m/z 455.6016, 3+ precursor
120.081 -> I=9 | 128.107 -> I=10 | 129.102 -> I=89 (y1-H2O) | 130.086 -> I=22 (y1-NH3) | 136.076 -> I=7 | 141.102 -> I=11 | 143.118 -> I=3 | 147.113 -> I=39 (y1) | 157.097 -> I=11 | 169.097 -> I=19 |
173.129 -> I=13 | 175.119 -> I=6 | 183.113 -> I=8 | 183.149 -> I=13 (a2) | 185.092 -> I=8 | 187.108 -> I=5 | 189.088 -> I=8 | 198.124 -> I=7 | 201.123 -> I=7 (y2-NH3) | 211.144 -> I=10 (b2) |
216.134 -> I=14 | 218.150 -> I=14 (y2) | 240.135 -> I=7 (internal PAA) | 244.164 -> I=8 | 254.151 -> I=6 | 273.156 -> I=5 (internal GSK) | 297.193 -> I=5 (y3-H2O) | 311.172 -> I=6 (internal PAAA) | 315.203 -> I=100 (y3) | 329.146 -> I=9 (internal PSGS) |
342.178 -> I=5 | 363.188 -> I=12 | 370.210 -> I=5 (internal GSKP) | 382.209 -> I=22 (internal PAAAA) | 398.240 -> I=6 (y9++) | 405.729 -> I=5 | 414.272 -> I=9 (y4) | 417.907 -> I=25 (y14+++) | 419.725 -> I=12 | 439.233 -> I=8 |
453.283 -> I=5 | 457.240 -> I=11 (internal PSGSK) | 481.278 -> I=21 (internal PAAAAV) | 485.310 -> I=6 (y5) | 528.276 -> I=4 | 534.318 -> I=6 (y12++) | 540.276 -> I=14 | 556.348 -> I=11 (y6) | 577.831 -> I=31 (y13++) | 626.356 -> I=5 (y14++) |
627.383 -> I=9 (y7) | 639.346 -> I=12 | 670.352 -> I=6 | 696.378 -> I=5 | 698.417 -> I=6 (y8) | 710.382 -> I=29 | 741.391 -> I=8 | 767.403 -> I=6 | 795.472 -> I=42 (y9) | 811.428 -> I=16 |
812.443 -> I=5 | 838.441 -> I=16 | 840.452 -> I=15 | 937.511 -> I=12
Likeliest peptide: LPSGSKPAAAAVPAK [confident]
Modifications: none; Elemental formula: C61H105N17O18; Calculated mass: 1363.7823 Da; Precursor mass error: +0.5 ppm; Matched intensity: 61%; Bonds covered: 12 of 14; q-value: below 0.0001; Protein match: Histone H1 (P37218); Taxon: Solanum lycopersicum; Neutral mass: 1363.783 Da; Order not fixed by the main ion series: G4-K6

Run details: Species: Solanum lycopersicum. Sample details: strain: Micro-Tom; material: stamens from 10 mm floral buds. Proteolysis was carried out with trypsin. Data were collected on Q Exactive.